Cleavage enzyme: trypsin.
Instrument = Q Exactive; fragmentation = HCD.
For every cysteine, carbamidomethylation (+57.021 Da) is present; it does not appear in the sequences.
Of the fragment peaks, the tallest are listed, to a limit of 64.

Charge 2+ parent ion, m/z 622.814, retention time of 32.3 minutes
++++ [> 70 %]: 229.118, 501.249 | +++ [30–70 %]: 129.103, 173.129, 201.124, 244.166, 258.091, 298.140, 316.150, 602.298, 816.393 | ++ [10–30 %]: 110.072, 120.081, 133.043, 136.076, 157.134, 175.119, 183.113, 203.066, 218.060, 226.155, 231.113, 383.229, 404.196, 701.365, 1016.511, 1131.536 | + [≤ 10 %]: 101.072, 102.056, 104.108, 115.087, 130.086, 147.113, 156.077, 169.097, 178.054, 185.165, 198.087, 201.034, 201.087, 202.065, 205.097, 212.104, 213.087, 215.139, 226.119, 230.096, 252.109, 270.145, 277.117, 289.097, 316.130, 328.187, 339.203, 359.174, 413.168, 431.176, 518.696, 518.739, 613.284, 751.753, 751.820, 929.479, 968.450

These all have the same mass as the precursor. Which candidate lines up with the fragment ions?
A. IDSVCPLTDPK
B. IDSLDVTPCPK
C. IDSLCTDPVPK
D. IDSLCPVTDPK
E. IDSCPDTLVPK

It's B: IDSLDVTPCPK. b and y ion matches: 7 for A, 12 for B, 8 for C, 8 for D and 7 for E.

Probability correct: 0.99
Assignments: 501.249 -> y4+, 229.118 -> b2+, 816.393 -> y7+, 201.124 -> a2+, 316.150 -> b3+, 244.166 -> y2+, 602.298 -> y5+, 298.140 -> b3-H2O+, 258.091 -> PC internal, 129.103 -> y1-H2O+, 701.365 -> y6+, 1131.536 -> y10+, 1016.511 -> y9+, 133.043 -> immonium C(cam), 404.196 -> y3+, 226.155 -> y2-H2O+, 203.066 -> DS internal, 130.086 -> y1-NH3+, 929.479 -> y8+, 431.176 -> DSLD internal, 147.113 -> y1+, 230.096 -> PC-CO internal, 328.187 -> LDV internal